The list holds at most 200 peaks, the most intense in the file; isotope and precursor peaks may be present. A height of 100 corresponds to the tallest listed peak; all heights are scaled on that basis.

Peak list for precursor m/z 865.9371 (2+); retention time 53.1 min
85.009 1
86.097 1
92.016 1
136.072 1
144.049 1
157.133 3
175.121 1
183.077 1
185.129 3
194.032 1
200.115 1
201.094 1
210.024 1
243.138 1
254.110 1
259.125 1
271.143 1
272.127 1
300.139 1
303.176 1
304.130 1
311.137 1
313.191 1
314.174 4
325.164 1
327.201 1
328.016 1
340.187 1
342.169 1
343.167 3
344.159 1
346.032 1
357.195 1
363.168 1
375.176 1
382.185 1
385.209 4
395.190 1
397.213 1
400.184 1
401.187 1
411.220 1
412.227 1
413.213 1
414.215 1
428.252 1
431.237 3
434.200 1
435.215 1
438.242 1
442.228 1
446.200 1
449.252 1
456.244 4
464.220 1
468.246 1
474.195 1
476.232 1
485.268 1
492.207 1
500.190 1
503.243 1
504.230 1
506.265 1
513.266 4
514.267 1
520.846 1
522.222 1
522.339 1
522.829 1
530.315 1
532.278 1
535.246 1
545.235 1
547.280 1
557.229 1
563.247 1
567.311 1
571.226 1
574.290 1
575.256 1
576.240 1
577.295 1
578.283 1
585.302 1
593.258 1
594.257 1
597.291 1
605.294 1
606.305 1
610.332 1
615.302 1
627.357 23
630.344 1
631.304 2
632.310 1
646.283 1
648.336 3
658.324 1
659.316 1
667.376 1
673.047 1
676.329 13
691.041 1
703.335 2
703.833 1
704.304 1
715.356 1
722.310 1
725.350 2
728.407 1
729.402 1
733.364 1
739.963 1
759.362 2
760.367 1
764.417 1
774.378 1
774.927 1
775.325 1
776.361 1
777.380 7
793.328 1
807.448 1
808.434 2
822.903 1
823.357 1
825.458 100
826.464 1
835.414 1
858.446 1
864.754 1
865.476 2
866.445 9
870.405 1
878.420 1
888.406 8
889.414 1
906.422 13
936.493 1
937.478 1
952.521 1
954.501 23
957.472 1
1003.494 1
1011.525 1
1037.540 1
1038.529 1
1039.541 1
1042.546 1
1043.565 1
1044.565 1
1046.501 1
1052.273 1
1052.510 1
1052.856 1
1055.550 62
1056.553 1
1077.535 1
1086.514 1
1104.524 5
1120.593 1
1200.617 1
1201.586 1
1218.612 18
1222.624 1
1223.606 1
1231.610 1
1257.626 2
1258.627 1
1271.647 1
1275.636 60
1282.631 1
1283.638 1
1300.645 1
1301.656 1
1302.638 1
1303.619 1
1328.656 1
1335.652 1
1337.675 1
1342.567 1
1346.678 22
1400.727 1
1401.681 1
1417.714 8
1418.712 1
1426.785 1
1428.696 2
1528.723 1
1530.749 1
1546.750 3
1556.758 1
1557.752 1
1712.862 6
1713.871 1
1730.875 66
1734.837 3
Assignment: AIEAAGYTEPTPVQQR [very high, 99%]
Mods: none; Chemical formula: C75H119N21O26; Precursor mass error: -2.2 ppm; Backbone bonds with an ion: 14 of 15
Peak annotations: 825.458 (y7) | 1730.875 (prec) | 1055.550 (y9) | 1275.636 (y11) | 954.501 (y8) | 627.357 (y5) | 1346.678 (y12) | 1218.612 (y10) | 906.422 (b9) | 676.329 (b7) | 1417.714 (y13) | 888.406 (b9-H2O) | 777.380 (b8) | 1104.524 (b11) | 513.266 (b6) | 314.174 (b3) | 385.209 (b4) | 456.244 (b5) | 157.133 (a2) | 431.237 (y3) | 648.336 (a7) | 1546.750 (y14) | 185.129 (b2) | 1257.626 (y11-H2O) | 808.434 (y7-NH3) | 759.362 (b8-H2O) | 1428.696 (b14) | 889.414 (b9-H2O M+1) | 1418.712 (y13 M+1) | 303.176 (y2) | 428.252 (a5) | 610.332 (y5-NH3) | 1328.656 (y12-H2O) | 1056.553 (y9 M+1) | 1300.645 (b13) | 728.407 (y6) | 936.493 (y8-H2O) | 1556.758 (b15) | 807.448 (y7-H2O) | 1200.617 (y10-H2O) | 272.127 (int(EAA)) | 514.267 (b6 M+1) | 1086.514 (b11-H2O) | 86.097 (imm. L/I) | 175.121 (y1) | 1037.540 (y9-H2O) | 658.324 (b7-H2O) | 1282.631 (b13-H2O) | 1557.752 (b15 M+1) | 1201.586 (b12) | 1283.638 (b13-H2O M+1) | 363.168 (int(AAGY)) | 1039.541 (y9-NH3 M+1) | 1301.656 (b13 M+1) | 1038.529 (y9-NH3) | 760.367 (b8-H2O M+1) | 1258.627 (y11-H2O M+1) | 826.464 (y7 M+1) | 937.478 (y8-NH3)

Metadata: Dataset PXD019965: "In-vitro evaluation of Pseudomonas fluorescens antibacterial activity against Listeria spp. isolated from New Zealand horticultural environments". Sample from Pseudomonas fluorescens. Cultures grown 24 h in BHI broth, pelleted; whole-cell lysates urea-denatured, cysteines alkylated with iodoacetamide, trypsin digested; nanoLC-MS/MS on TripleTOF 6600 with information-dependent acquisition, ProteinPilot search against UniProt P. fluorescens. Recorded for this sample: material: cells; medium: BHI broth; time: 24 h growth; extract: whole-cell lysate, tryptic digest. Cleaved with trypsin. Which instrument? TripleTOF 6600.